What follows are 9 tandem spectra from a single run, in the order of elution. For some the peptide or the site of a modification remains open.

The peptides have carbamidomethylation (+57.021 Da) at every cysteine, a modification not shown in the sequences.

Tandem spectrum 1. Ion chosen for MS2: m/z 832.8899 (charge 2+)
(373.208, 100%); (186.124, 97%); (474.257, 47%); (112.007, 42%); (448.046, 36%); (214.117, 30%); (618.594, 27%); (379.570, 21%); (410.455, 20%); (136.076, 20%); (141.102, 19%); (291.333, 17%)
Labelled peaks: 373.208 y3 +PEK; 474.257 y4 +T; 214.117 b2 +NV; 186.124 a2
Suggested sequence: NVGSEEIM(+15.99)SIDTPEK (0.60)

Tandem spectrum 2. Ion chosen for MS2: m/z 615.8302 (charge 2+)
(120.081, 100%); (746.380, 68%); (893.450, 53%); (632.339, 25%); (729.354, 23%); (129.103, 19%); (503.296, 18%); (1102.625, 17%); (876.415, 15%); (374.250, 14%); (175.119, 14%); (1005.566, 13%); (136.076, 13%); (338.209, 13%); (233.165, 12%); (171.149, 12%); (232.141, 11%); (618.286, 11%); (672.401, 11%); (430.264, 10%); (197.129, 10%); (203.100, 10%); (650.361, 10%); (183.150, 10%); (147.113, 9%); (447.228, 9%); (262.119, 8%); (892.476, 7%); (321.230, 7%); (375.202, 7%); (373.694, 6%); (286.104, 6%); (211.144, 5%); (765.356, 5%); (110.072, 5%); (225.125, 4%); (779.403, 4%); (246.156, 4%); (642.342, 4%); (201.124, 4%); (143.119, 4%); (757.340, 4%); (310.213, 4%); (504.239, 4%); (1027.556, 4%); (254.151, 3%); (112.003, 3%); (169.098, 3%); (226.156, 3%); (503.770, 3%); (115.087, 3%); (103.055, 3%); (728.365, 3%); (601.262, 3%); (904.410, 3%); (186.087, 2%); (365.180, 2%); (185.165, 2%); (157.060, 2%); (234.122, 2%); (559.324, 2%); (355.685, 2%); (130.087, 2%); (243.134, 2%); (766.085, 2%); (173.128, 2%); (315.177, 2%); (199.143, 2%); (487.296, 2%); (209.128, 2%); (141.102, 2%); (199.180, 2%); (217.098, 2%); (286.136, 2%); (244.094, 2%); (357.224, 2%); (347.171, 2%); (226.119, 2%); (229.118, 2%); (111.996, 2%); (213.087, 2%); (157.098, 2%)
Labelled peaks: 147.113 y1 +K; 374.250 y3 +AR; 503.296 y4 +E; 632.339 y5 +E; 746.380 y6 +N; 373.694 y6^2; 893.450 y7 +F; 447.228 y7^2; 503.770 y8^2 +I; 225.125 b2 +(-17.03)-QL; 338.209 b3 +I; 728.365 b6 +FNE; 129.103 y1-H2O; 130.087 y1-NH3; 357.224 y3-NH3; 729.354 y6-NH3; 365.180 y6-NH3^2; 876.415 y7-NH3; 197.129 a2; 310.213 a3; 234.122 internal-FN-CO; 244.094 internal-NE; 262.119 internal-FN; 375.202 internal-IFN; 120.081 imm F
Suggested sequence: (-17.03)-QLIFNEEARK (0.50); alternatively (-17.03)-QLLFNEEARK (0.50)
Leucine and isoleucine cannot be told apart here.
Likely co-fragmented peptide: KPLLEYIAQR, charge 2, m/z 615.87; its peaks: 175.119 y1; 226.156 b2; 487.296 y4; 650.361 y5; 779.403 y6; 1102.625 y9

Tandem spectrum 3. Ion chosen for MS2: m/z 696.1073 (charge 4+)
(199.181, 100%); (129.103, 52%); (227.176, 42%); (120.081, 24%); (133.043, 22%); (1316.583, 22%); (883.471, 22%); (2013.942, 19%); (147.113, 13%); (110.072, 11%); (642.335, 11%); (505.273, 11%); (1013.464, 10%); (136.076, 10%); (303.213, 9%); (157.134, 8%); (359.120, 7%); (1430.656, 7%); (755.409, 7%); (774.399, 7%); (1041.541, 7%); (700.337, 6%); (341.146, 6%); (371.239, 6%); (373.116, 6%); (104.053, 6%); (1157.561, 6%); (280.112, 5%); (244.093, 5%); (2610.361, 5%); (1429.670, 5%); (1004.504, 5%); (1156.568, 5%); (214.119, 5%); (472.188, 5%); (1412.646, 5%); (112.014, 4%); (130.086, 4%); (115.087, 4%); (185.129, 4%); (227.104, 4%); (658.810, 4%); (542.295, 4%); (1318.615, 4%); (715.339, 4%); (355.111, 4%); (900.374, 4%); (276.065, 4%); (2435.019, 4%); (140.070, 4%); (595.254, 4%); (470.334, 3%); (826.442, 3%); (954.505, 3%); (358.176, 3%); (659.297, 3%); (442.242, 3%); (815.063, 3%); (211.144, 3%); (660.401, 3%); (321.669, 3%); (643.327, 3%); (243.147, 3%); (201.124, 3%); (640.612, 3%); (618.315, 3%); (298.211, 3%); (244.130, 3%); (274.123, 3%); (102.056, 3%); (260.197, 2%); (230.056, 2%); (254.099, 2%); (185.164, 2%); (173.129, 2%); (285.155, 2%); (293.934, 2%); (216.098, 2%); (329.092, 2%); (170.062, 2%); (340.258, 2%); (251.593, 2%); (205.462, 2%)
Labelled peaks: 147.113 y1 +K; 303.213 y2 +R; 505.273 y4 +SD; 642.335 y5 +H; 321.669 y5^2; 755.409 y6 +L; 826.442 y7 +A; 883.471 y8 +G; 442.242 y8^2; 954.505 y9 +A; 1041.541 y10 +S; 1156.568 y11 +D; 1316.583 y12 +C; 658.810 y12^2; 1429.670 y13 +I; 715.339 y13^2; 2013.942 y18; 227.176 b2 +LI; 340.258 b3 +L; 129.103 y1-H2O; 130.086 y1-NH3; 1412.646 y13-NH3; 199.181 a2; 157.134 internal-LA-CO; 185.129 internal-LA; 216.098 internal-SAG; 227.104 internal-PE; 244.093 internal-EN; 274.123 internal-IC; 276.065 internal-CD; 298.211 internal-ILA; 341.146 internal-PEN; 472.188 internal-PENM; 102.056 imm E; 104.053 imm M; 110.072 imm H; 133.043 imm C(cam); 1157.561 y11 13C
Suggested sequence: LILADGGKPENMIICDSAGALHSDRK (0.99)

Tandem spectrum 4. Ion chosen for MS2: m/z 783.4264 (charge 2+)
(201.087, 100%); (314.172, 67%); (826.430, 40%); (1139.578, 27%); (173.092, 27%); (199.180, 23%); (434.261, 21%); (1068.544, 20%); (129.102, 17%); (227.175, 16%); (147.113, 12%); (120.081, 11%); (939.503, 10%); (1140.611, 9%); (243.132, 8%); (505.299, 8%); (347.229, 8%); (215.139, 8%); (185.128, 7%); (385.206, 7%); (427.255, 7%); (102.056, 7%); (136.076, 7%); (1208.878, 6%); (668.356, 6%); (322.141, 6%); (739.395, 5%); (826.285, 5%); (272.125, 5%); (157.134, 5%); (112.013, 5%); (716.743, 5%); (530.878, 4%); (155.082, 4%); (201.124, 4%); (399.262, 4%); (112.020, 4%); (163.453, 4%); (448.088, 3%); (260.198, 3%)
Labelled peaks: 147.113 y1 +K; 260.198 y2 +I; 347.229 y3 +S; 434.261 y4 +S; 505.299 y5 +A; 668.356 y6 +Y; 739.395 y7 +A; 826.430 y8 +S; 939.503 y9 +I; 1068.544 y10 +E; 1139.578 y11 +A; 201.087 b2 +AE; 314.172 b3 +L; 427.255 b4 +L; 129.102 y1-H2O; 173.092 a2; 399.262 a4; 157.134 internal-LA-CO; 185.128 internal-LA; 199.180 internal-LL-CO; 201.124 internal-IS; 215.139 internal-EL-CO; 227.175 internal-LL; 243.132 internal-EL; 322.141 internal-SAY; 102.056 imm E; 136.076 imm Y
Suggested sequence: AELLAEISAYASSIK (0.99)

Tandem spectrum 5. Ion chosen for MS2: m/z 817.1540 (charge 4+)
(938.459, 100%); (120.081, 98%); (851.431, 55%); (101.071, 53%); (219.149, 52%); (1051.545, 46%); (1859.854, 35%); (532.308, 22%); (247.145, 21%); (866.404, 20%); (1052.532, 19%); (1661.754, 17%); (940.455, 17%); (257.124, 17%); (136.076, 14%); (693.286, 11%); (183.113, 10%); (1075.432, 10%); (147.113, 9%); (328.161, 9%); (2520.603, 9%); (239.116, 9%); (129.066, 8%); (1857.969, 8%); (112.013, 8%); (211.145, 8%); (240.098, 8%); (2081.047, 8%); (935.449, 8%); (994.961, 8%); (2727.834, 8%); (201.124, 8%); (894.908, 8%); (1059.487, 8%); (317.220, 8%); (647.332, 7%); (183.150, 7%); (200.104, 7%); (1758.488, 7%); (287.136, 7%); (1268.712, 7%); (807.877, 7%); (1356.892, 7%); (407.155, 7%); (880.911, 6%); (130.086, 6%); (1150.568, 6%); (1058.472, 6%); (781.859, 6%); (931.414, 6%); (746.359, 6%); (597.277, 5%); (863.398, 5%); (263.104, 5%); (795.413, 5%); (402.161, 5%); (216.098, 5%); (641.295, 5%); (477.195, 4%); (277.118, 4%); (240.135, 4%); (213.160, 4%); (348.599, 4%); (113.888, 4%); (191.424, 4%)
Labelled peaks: 147.113 y1 +K; 317.220 y3 +AV; 532.308 y5 +SQ; 647.332 y6 +D; 851.431 y8 +GF; 938.459 y9 +S; 1051.545 y10 +I; 247.145 b2 +VF; 477.195 b4 +DD; 1075.432 b9; 866.404 b15^2; 894.908 b16^2 +G; 1859.854 b17 +A; 130.086 y1-NH3; 219.149 a2; 129.066 internal-AG; 183.113 internal-IS-H2O; 183.150 internal-PL-CO; 200.104 internal-AQ; 201.124 internal-IS; 211.145 internal-PL; 213.160 internal-VI; 216.098 internal-SQ; 257.124 internal-QQ; 263.104 internal-FD; 277.118 internal-EF; 287.136 internal-SQA; 328.161 internal-AQQ; 402.161 internal-DSQA; 407.155 internal-SGFD; 101.071 imm Q; 120.081 imm F
Suggested sequence: VFDDSDMHKPLEFVAGAQQVISGFDSQAVK (0.90)

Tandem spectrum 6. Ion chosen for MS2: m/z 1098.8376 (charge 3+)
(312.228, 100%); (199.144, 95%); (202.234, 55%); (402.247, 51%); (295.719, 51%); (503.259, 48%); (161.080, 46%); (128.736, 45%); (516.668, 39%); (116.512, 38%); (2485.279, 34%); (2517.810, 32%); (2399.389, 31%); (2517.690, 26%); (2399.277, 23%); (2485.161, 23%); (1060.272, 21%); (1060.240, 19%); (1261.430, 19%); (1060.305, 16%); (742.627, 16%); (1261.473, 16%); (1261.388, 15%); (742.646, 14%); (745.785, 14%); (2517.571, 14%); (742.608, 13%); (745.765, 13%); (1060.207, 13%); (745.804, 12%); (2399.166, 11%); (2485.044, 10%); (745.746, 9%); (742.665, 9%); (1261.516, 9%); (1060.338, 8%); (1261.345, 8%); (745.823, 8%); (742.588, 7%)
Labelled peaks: 402.247 y3 +LNR; 199.144 b2 +VV; 312.228 b3 +L
Suggested sequence: VVLVM(+15.99)QPQSQMEEM(+15.99)GYNDLFYGWDLNR (0.20); alternatively VVLVMQPQSQM(+15.99)EEM(+15.99)GYNDLFYGWDLNR (0.20); alternatively VVLVM(+15.99)QPQSQM(+15.99)EEMGYNDLFYGWDLNR (0.15)
Positional isomers that this scan does not fully resolve.

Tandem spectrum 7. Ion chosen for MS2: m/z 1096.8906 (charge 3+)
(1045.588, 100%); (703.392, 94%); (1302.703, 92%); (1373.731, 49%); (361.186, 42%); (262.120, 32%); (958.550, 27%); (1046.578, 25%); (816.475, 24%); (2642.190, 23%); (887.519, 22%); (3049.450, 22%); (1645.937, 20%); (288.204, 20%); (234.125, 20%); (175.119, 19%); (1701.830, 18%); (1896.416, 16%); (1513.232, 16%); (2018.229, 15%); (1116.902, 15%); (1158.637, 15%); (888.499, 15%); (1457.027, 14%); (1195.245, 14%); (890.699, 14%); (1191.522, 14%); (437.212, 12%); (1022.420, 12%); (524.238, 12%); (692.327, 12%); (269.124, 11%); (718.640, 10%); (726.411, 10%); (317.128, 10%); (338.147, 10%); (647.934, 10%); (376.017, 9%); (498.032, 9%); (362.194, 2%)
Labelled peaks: 175.119 y1 +R; 288.204 y2 +I; 703.392 y6; 816.475 y7 +L; 887.519 y8 +A; 958.550 y9 +A; 1045.588 y10 +S; 1302.703 y13 +GSL; 262.120 b2 +NF; 361.186 b3 +V; 234.125 a2; 269.124 internal-PGGG; 317.128 internal-GQM; 437.212 internal-PAPGGG
Suggested sequence: NFVAETASDSPAPGGGSVSALAGSLSAALGQMVIR (0.90)

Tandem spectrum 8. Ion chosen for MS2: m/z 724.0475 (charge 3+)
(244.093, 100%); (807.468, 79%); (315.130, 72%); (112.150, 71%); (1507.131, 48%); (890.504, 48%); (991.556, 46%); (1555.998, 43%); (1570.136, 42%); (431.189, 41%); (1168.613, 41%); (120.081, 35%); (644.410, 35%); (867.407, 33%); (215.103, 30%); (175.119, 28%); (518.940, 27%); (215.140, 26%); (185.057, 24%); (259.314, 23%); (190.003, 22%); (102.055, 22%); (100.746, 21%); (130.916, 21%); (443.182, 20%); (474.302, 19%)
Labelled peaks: 175.119 y1 +R; 474.302 y4 +SVL; 644.410 y6 +GL; 807.468 y7 +Y; 244.093 b2 +NE; 315.130 b3 +A; 890.504 y8-CH4SO; 991.556 y9-CH4SO; 102.055 imm E; 120.081 imm F
Suggested sequence: NEAVFLEQALTM(+15.99)YGLSVLR (0.90)

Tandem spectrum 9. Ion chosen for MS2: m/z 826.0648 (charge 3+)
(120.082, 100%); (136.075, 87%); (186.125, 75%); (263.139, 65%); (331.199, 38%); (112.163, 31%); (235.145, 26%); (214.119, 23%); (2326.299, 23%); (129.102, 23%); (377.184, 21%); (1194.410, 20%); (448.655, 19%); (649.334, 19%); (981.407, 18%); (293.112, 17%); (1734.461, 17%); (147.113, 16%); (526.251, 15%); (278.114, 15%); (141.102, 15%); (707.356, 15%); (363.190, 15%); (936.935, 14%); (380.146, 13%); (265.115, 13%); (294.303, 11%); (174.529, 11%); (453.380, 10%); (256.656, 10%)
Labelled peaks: 147.113 y1 +K; 363.190 y3 +TD; 526.251 y4 +Y; 981.407 y7 +YEY; 936.935 y16^2; 214.119 b2 +NV; 377.184 b3 +Y; 129.102 y1-H2O; 186.125 a2; 235.145 internal-VY-CO; 263.139 internal-VY; 278.114 internal-YN; 293.112 internal-YE; 380.146 internal-YTD; 120.082 imm F; 136.075 imm Y
Suggested sequence: NVYNIMGSFLGLSVYEYYTDK (0.90)

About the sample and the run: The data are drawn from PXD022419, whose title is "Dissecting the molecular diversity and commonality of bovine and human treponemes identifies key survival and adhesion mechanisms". Enzyme used for proteolysis: trypsin. Instrument | Q Exactive.